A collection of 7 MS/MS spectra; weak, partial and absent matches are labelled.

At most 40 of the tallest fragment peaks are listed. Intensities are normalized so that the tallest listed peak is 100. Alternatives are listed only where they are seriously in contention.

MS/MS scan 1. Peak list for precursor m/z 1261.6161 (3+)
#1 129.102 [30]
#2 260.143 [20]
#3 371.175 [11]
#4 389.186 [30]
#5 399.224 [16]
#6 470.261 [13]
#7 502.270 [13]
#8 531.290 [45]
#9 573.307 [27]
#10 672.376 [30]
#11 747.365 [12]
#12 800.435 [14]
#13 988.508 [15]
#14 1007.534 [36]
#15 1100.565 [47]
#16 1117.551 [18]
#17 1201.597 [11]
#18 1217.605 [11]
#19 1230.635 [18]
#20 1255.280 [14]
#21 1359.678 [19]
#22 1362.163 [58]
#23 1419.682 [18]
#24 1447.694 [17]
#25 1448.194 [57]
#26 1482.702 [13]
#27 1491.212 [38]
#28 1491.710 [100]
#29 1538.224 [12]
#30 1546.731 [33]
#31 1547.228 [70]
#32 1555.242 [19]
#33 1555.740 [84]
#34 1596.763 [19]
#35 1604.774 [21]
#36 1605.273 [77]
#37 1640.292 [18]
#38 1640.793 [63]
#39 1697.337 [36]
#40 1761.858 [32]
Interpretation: MKELAVQSGN(+0.98)GTYSDADRGSIQIEIEQLTDEINR via the M+1 peak [99%]
Annotated peaks:
#1 129.102 [30] "?"
#2 260.143 [20] "b(2)"
#3 371.175 [11] "b(3)-H2O"
#4 389.186 [30] "b(3)"
#5 399.224 [16] "?"
#6 470.261 [13] "?"
#7 502.270 [13] "b(4)"
#8 531.290 [45] "y(4)"
#9 573.307 [27] "b(5)"
#10 672.376 [30] "b(6)"
#11 747.365 [12] "y(6)"
#12 800.435 [14] "b(7)"
#13 988.508 [15] "y(8)"
#14 1007.534 [36] "y(17) 2+"
#15 1100.565 [47] "y(19) 2+"
#16 1117.551 [18] "y(9)"
#17 1201.597 [11] "y(21) 2+"
#18 1217.605 [11] "y(33) 3+"
#19 1230.635 [18] "y(10)"
#20 1255.280 [14] "precursor-H2O 3+"
#21 1359.678 [19] "y(11)"
#22 1362.163 [58] "y(24) 2+"
#23 1419.682 [18] "y(25) 2+"
#24 1447.694 [17] "?"
#25 1448.194 [57] "y(26) 2+"
#26 1482.702 [13] "y(27)-H2O 2+"
#27 1491.212 [38] "?"
#28 1491.710 [100] "y(27) 2+"
#29 1538.224 [12] "?"
#30 1546.731 [33] "y(28)-H2O 2+"
#31 1547.228 [70] "y(28)-NH3 2+"
#32 1555.242 [19] "?"
#33 1555.740 [84] "y(28) 2+"
#34 1596.763 [19] "y(29)-NH3 2+"
#35 1604.774 [21] "?"
#36 1605.273 [77] "y(29) 2+"
#37 1640.292 [18] "?"
#38 1640.793 [63] "y(30) 2+"
#39 1697.337 [36] "y(31) 2+"
#40 1761.858 [32] "y(32) 2+"

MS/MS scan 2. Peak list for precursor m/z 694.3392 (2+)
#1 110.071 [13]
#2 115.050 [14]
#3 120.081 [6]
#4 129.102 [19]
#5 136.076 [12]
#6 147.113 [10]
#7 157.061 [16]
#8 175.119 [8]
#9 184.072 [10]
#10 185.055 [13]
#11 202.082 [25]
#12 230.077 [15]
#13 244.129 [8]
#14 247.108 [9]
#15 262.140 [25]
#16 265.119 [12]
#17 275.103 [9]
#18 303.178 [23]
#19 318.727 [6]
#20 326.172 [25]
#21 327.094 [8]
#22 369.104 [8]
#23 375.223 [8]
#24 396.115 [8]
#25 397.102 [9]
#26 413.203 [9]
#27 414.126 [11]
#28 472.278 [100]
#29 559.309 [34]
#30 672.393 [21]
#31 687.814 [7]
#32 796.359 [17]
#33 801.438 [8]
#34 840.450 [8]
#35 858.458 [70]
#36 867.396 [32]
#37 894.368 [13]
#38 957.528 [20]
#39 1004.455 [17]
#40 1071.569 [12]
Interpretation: SNN(+0.98)NVGELSPLDK [90%] or SNNN(+0.98)VGELSPLDK [5%]
Same sequence; the site is what is uncertain.
Annotated peaks for the leading candidate:
#1 110.071 [13] "?"
#2 115.050 [14] "?"
#3 120.081 [6] "?"
#4 129.102 [19] "y(1)-H2O"
#5 136.076 [12] "?"
#6 147.113 [10] "y(1)"
#7 157.061 [16] "?"
#8 175.119 [8] "?"
#9 184.072 [10] "b(2)-H2O"
#10 185.055 [13] "b(2)-NH3"
#11 202.082 [25] "b(2)"
#12 230.077 [15] "NN(+0.98) internal"
#13 244.129 [8] "y(2)-H2O"
#14 247.108 [9] "?"
#15 262.140 [25] "y(2)"
#16 265.119 [12] "?"
#17 275.103 [9] "?"
#18 303.178 [23] "?"
#19 318.727 [6] "?"
#20 326.172 [25] "PLD internal"
#21 327.094 [8] "?"
#22 369.104 [8] "?"
#23 375.223 [8] "y(3)"
#24 396.115 [8] "?"
#25 397.102 [9] "?"
#26 413.203 [9] "SPLD internal"
#27 414.126 [11] "b(4)-NH3"
#28 472.278 [100] "y(4)"
#29 559.309 [34] "y(5)"
#30 672.393 [21] "y(6)"
#31 687.814 [7] "?"
#32 796.359 [17] "?"
#33 801.438 [8] "y(7)"
#34 840.450 [8] "y(8)-H2O"
#35 858.458 [70] "y(8)"
#36 867.396 [32] "?"
#37 894.368 [13] "?"
#38 957.528 [20] "y(9)"
#39 1004.455 [17] "?"
#40 1071.569 [12] "y(10)"

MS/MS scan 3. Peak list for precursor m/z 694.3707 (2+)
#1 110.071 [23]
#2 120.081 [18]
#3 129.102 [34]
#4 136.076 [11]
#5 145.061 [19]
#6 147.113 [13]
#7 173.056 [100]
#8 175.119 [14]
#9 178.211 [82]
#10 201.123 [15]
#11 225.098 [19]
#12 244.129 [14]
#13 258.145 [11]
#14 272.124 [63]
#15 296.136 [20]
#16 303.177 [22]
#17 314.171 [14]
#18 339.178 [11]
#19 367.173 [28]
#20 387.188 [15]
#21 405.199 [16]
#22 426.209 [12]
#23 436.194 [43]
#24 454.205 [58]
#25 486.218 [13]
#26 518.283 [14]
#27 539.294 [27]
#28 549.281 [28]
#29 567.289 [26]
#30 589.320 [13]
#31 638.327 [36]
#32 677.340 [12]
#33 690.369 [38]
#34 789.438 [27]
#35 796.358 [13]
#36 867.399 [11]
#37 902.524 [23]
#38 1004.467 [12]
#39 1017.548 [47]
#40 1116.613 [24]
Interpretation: (+42.01)-EVVDLVTAIEEK via the M+1 peak [99%]
Annotated peaks:
#1 110.071 [23] "?"
#2 120.081 [18] "?"
#3 129.102 [34] "y(1)-H2O"
#4 136.076 [11] "?"
#5 145.061 [19] "?"
#6 147.113 [13] "y(1)"
#7 173.056 [100] "?"
#8 175.119 [14] "?"
#9 178.211 [82] "?"
#10 201.123 [15] "?"
#11 225.098 [19] "?"
#12 244.129 [14] "?"
#13 258.145 [11] "y(2)-H2O"
#14 272.124 [63] "?"
#15 296.136 [20] "?"
#16 303.177 [22] "?"
#17 314.171 [14] "VVD internal"
#18 339.178 [11] "?"
#19 367.173 [28] "?"
#20 387.188 [15] "y(3)-H2O"
#21 405.199 [16] "y(3)"
#22 426.209 [12] "?"
#23 436.194 [43] "?"
#24 454.205 [58] "?"
#25 486.218 [13] "?"
#26 518.283 [14] "y(4)"
#27 539.294 [27] "?"
#28 549.281 [28] "?"
#29 567.289 [26] "?"
#30 589.320 [13] "y(5)"
#31 638.327 [36] "?"
#32 677.340 [12] "?"
#33 690.369 [38] "y(6)"
#34 789.438 [27] "y(7)"
#35 796.358 [13] "?"
#36 867.399 [11] "?"
#37 902.524 [23] "y(8)"
#38 1004.467 [12] "?"
#39 1017.548 [47] "y(9)"
#40 1116.613 [24] "y(10)"

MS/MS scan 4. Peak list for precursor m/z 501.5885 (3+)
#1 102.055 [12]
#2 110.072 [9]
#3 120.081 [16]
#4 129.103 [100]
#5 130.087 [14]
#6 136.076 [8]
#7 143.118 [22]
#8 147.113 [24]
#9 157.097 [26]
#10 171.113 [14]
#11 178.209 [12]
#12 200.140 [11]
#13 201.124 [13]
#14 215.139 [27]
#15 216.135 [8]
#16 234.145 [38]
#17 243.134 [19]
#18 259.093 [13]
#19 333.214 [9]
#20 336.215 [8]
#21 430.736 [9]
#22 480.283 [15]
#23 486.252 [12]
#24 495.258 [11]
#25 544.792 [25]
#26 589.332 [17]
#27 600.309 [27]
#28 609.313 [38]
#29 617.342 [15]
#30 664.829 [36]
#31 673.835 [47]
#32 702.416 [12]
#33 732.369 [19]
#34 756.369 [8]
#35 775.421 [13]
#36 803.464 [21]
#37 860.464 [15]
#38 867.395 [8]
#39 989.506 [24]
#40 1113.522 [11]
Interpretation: (+42.01)-LEEVEKDHFVSK via the M+1 peak [99%]
Annotated peaks:
#1 102.055 [12] "imm(E)"
#2 110.072 [9] "imm(H)"
#3 120.081 [16] "imm(F)"
#4 129.103 [100] "y(1)-H2O"
#5 130.087 [14] "y(1)-NH3"
#6 136.076 [8] "?"
#7 143.118 [22] "?"
#8 147.113 [24] "y(1)"
#9 157.097 [26] "?"
#10 171.113 [14] "?"
#11 178.209 [12] "?"
#12 200.140 [11] "?"
#13 201.124 [13] "?"
#14 215.139 [27] "?"
#15 216.135 [8] "y(2)-H2O"
#16 234.145 [38] "y(2)"
#17 243.134 [19] "?"
#18 259.093 [13] "EE internal"
#19 333.214 [9] "y(3)"
#20 336.215 [8] "?"
#21 430.736 [9] "y(7) 2+"
#22 480.283 [15] "y(4)"
#23 486.252 [12] "y(8)-H2O 2+"
#24 495.258 [11] "y(8) 2+"
#25 544.792 [25] "y(9) 2+"
#26 589.332 [17] "?"
#27 600.309 [27] "?"
#28 609.313 [38] "y(10) 2+"
#29 617.342 [15] "y(5)"
#30 664.829 [36] "y(11)-H2O 2+"
#31 673.835 [47] "y(11) 2+"
#32 702.416 [12] "?"
#33 732.369 [19] "y(6)"
#34 756.369 [8] "?"
#35 775.421 [13] "?"
#36 803.464 [21] "?"
#37 860.464 [15] "y(7)"
#38 867.395 [8] "?"
#39 989.506 [24] "y(8)"
#40 1113.522 [11] "?"

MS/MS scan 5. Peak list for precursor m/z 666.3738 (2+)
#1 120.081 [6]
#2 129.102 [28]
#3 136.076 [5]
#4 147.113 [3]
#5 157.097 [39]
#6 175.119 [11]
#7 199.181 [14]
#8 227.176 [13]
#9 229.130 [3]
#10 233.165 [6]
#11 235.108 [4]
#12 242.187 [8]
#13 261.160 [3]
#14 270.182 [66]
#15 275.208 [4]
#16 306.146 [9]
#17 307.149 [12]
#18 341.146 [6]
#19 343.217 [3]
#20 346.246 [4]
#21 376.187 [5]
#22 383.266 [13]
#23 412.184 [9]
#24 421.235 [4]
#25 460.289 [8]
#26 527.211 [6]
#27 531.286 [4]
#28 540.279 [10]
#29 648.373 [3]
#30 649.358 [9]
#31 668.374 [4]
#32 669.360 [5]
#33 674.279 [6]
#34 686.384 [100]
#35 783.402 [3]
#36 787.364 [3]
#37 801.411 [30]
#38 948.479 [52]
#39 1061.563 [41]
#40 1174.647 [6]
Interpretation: (+42.01)-LILFDPENAKK via the M+2 peak [90%]
Annotated peaks:
#1 120.081 [6] "imm(F)"
#2 129.102 [28] "y(1)-H2O"
#3 136.076 [5] "?"
#4 147.113 [3] "y(1)"
#5 157.097 [39] "?"
#6 175.119 [11] "?"
#7 199.181 [14] "IL-CO internal"
#8 227.176 [13] "IL internal"
#9 229.130 [3] "?"
#10 233.165 [6] "LF-CO internal"
#11 235.108 [4] "?"
#12 242.187 [8] "?"
#13 261.160 [3] "LF internal"
#14 270.182 [66] "?"
#15 275.208 [4] "y(2)"
#16 306.146 [9] "?"
#17 307.149 [12] "?"
#18 341.146 [6] "PEN internal"
#19 343.217 [3] "?"
#20 346.246 [4] "y(3)"
#21 376.187 [5] "LFD internal"
#22 383.266 [13] "?"
#23 412.184 [9] "PENA internal"
#24 421.235 [4] "?"
#25 460.289 [8] "y(4)"
#26 527.211 [6] "?"
#27 531.286 [4] "y(9) 2+"
#28 540.279 [10] "PENAK internal"
#29 648.373 [3] "?"
#30 649.358 [9] "?"
#31 668.374 [4] "y(6)-H2O"
#32 669.360 [5] "y(6)-NH3"
#33 674.279 [6] "?"
#34 686.384 [100] "y(6)"
#35 783.402 [3] "y(7)-H2O"
#36 787.364 [3] "?"
#37 801.411 [30] "y(7)"
#38 948.479 [52] "y(8)"
#39 1061.563 [41] "y(9)"
#40 1174.647 [6] "y(10)"

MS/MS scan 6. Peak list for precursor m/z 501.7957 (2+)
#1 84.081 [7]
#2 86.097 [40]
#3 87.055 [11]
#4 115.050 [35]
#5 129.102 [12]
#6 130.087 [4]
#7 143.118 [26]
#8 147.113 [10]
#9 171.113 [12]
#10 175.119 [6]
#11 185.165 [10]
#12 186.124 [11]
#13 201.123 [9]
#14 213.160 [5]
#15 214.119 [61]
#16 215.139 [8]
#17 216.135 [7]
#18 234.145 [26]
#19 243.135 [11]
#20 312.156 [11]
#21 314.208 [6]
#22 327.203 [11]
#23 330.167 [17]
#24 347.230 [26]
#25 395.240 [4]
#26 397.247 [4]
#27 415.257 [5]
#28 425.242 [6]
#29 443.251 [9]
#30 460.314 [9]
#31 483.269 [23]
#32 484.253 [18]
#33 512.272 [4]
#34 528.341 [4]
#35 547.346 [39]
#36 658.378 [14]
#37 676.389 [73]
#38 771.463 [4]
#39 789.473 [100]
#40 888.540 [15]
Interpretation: (+42.01)-AVLESLLSK via the M+1 peak [90%]
Annotated peaks:
#1 84.081 [7] "imm(K-NH3)"
#2 86.097 [40] "imm(L/I)"
#3 87.055 [11] "?"
#4 115.050 [35] "?"
#5 129.102 [12] "y(1)-H2O"
#6 130.087 [4] "y(1)-NH3"
#7 143.118 [26] "?"
#8 147.113 [10] "y(1)"
#9 171.113 [12] "?"
#10 175.119 [6] "?"
#11 185.165 [10] "VL-CO internal"
#12 186.124 [11] "?"
#13 201.123 [9] "SL internal"
#14 213.160 [5] "VL internal"
#15 214.119 [61] "?"
#16 215.139 [8] "LE-CO internal"
#17 216.135 [7] "y(2)-H2O"
#18 234.145 [26] "y(2)"
#19 243.135 [11] "LE internal"
#20 312.156 [11] "LES-H2O internal"
#21 314.208 [6] "SLL internal"
#22 327.203 [11] "?"
#23 330.167 [17] "LES internal"
#24 347.230 [26] "y(3)"
#25 395.240 [4] "y(7) 2+"
#26 397.247 [4] "?"
#27 415.257 [5] "?"
#28 425.242 [6] "?"
#29 443.251 [9] "LESL internal"
#30 460.314 [9] "y(4)"
#31 483.269 [23] "?"
#32 484.253 [18] "?"
#33 512.272 [4] "?"
#34 528.341 [4] "?"
#35 547.346 [39] "y(5)"
#36 658.378 [14] "y(6)-H2O"
#37 676.389 [73] "y(6)"
#38 771.463 [4] "y(7)-H2O"
#39 789.473 [100] "y(7)"
#40 888.540 [15] "y(8)"

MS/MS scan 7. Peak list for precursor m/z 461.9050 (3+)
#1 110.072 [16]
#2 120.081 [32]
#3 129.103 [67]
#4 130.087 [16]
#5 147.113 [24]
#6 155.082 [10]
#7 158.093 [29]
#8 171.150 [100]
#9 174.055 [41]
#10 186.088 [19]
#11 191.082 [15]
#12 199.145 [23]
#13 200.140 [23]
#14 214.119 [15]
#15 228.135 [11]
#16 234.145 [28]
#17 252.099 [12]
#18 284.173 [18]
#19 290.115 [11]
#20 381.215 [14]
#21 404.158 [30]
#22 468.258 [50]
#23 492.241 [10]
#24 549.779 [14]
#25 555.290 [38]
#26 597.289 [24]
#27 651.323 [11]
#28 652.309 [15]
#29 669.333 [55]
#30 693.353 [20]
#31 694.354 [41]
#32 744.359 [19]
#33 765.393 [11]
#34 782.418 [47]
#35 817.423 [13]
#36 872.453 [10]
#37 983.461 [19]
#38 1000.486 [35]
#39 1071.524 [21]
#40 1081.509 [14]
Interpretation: not identified

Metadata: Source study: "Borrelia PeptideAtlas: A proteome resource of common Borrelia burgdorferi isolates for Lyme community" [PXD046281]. Organism of origin: Borreliella burgdorferi.